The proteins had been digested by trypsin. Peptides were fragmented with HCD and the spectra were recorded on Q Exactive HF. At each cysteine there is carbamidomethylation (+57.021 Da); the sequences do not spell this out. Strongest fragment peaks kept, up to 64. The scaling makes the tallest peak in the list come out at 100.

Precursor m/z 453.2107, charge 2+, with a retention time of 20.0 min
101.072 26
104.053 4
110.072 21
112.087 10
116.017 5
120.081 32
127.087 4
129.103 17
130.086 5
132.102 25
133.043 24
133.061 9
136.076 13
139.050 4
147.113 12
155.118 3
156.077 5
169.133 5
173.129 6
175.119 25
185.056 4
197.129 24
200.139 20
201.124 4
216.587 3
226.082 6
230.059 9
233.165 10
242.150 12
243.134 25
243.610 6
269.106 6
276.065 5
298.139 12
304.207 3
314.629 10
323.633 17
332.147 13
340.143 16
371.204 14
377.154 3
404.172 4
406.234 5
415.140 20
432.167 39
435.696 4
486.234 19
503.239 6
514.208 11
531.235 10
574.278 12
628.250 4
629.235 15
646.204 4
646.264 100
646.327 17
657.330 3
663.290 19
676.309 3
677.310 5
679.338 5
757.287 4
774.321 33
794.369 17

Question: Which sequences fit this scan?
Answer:
#1 CDRVDQL (fairly high)

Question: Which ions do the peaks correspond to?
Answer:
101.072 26 imm Q
104.053 4 ?
110.072 21 ?
112.087 10 imm R-NH3
116.017 5 ?
120.081 32 ?
127.087 4 ?
129.103 17 ?
130.086 5 ?
132.102 25 y1
133.043 24 a1
133.061 9 ?
136.076 13 ?
139.050 4 ?
147.113 12 ?
155.118 3 ?
156.077 5 ?
169.133 5 ?
173.129 6 ?
175.119 25 ?
185.056 4 ?
197.129 24 ?
200.139 20 ?
201.124 4 ?
216.587 3 ?
226.082 6 ?
230.059 9 ?
233.165 10 ?
242.150 12 y2-H2O
243.134 25 y2-NH3
243.610 6 ?
269.106 6 ?
276.065 5 b2
298.139 12 ?
304.207 3 ?
314.629 10 b5-H2O++
323.633 17 b5++
332.147 13 ?
340.143 16 ?
371.204 14 internal DRV
377.154 3 ?
404.172 4 a3
406.234 5 ?
415.140 20 b3-NH3
432.167 39 b3
435.696 4 ?
486.234 19 internal DRVD
503.239 6 a4
514.208 11 b4-NH3
531.235 10 b4
574.278 12 ?
628.250 4 b5-H2O
629.235 15 b5-NH3
646.204 4 ?
646.264 100 b5
646.327 17 ?
657.330 3 ?
663.290 19 ?
676.309 3 ?
677.310 5 ?
679.338 5 ?
757.287 4 b6-NH3
774.321 33 b6
794.369 17 ?

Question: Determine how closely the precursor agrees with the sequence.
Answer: Against the calculated m/z of 453.2109, the error is -0.5 ppm.

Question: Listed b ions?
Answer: b2, b3, b4, b5 and b6.

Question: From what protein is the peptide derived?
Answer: Vinculin (VCL, P18206), residues 545 to 551.